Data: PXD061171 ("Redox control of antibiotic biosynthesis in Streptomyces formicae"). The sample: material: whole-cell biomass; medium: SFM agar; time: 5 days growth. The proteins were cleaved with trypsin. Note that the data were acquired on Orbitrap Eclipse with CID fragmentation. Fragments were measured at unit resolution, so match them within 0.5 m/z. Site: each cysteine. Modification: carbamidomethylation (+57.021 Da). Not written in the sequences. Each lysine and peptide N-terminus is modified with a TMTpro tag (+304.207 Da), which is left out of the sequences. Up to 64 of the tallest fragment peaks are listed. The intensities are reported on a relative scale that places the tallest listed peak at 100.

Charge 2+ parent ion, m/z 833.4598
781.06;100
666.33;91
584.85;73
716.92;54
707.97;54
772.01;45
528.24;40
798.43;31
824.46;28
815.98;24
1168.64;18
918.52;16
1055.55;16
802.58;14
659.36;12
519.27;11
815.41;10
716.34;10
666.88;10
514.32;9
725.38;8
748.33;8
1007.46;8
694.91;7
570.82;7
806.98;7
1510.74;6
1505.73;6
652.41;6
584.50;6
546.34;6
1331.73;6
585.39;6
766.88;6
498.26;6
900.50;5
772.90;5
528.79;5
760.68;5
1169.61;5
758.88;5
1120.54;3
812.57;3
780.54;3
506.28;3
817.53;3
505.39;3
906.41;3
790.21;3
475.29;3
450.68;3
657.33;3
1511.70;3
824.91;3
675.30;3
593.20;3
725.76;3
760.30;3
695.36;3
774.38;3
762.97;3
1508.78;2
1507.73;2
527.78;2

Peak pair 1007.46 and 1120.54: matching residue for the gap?
Here the gap is 113.08, a match for leucine or isoleucine (L/I) with its residue mass of 113.08.

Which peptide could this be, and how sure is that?
GLAITGTHLYTQS (confident, 99%)

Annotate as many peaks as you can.
498.26: y4; 748.33: y6; 906.41: y8; 1007.46: y9; 1120.54: y10; 475.29: b2; 546.34: b3; 659.36: b4; 817.53: b6; 918.52: b7; 1055.55: b8; 1168.64: b9; 584.85: b9^2; 1331.73: b10; 666.33: b10^2; 716.92: b11^2; 781.06: b12^2; 593.20: y5-18; 900.50: b7-18; 519.27: b8-18^2; 707.97: b11-18^2; 772.01: b12-18^2; 528.24: b3-18 or b8^2; 824.46: prec-18^2; 1169.61: b9 iso1

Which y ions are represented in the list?
y4, y6, y8, y9 and y10.

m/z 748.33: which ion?
The peak at m/z 748.33 belongs to y6, i.e. the last 6 residues (HLYTQS), charge 1+.